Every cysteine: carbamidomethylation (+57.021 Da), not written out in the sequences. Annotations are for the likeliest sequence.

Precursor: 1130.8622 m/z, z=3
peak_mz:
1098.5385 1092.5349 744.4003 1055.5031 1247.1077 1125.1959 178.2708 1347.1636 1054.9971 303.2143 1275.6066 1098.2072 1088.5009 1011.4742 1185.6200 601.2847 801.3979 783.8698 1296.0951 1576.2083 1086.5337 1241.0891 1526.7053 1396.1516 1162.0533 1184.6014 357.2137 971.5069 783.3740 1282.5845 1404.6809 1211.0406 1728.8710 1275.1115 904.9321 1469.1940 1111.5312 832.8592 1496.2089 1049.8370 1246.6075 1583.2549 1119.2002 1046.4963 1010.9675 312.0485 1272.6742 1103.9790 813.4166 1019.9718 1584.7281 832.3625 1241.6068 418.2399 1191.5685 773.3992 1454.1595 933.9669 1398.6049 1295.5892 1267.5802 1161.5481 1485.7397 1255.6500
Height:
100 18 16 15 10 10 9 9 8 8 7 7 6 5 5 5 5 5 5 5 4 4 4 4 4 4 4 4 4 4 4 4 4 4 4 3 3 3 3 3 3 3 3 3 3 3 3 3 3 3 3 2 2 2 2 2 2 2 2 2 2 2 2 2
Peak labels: none made
Interpretation: unassigned

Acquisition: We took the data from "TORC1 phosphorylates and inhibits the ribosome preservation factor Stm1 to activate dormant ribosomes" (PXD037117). Organisms in this study: Saccharomyces cerevisiae and Homo sapiens. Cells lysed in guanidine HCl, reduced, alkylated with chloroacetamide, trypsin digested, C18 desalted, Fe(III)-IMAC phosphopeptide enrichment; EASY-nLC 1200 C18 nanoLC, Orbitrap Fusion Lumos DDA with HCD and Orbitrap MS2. Run on Orbitrap Fusion Lumos.